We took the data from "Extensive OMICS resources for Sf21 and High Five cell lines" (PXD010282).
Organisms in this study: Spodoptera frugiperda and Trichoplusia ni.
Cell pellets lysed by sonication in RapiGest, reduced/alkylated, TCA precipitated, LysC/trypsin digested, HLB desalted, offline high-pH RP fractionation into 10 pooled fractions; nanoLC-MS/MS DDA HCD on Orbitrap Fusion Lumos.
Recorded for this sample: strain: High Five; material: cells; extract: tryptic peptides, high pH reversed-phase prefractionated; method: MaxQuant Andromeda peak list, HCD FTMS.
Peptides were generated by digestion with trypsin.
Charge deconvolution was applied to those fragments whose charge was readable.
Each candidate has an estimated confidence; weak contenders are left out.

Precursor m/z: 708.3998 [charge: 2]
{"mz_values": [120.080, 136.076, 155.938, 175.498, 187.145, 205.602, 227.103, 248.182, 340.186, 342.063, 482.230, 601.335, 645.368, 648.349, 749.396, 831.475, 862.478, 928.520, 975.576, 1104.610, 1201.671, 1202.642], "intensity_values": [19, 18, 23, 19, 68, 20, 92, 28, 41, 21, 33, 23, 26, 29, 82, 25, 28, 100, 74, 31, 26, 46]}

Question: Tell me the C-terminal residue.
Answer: Arginine, R.

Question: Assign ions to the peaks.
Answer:
mz,ion
648.349,y5+
749.396,y6+
862.478,y7+
975.576,y8+
1104.610,y9+
1201.671,y10+
601.335,y10++
187.145,a2+
227.103,internal-PE
340.186,internal-IPE

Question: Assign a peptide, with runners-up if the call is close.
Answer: TIPELLTTLVC[Carbamidomethyl]R
Assignment confidence: 0.99

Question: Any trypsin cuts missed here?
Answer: None present.

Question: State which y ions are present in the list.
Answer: y5, y6, y7, y8, y9 and y10.

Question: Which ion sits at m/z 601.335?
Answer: The peak at m/z 601.335 is the ion y10++, which here means the last 10 residues (PELLTTLVCR), charge 2+.